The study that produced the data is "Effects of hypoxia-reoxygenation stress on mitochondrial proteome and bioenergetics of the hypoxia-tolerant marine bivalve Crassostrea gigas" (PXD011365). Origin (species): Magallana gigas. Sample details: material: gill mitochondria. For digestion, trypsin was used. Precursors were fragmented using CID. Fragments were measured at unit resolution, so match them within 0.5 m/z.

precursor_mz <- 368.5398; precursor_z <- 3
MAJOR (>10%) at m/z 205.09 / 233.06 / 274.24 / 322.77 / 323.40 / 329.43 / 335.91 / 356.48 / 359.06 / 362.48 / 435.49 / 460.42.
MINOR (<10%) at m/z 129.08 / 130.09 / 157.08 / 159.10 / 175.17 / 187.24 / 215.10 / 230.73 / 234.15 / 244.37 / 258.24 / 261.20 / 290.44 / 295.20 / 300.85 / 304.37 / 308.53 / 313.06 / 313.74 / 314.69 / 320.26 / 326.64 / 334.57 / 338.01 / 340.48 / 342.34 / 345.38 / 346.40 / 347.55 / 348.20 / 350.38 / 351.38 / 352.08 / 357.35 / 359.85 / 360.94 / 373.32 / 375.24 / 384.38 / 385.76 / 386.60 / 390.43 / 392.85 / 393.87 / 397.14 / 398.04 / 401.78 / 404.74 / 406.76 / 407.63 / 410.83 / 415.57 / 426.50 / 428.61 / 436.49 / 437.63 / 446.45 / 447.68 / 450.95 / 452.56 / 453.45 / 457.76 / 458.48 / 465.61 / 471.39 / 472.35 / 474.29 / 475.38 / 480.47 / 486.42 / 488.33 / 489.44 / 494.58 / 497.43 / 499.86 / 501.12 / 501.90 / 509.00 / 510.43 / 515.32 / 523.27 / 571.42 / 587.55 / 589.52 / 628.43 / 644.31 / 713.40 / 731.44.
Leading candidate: SGKLEESVVR [99%]
Chemical formula: C46H82N14O17; Precursor mass error: -0.6 ppm; Intensity explained: 18%; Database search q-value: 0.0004
Interpreted peaks: 274.24 = y2, 460.42 = y4, 322.77 = b6++, 499.86 = y9-H2O++, 157.08 = y1-H2O, 406.76 = b8-H2O++, 515.32 = b5, 644.31 = b6, 175.17 = y1, 731.44 = b7, 295.20 = y5++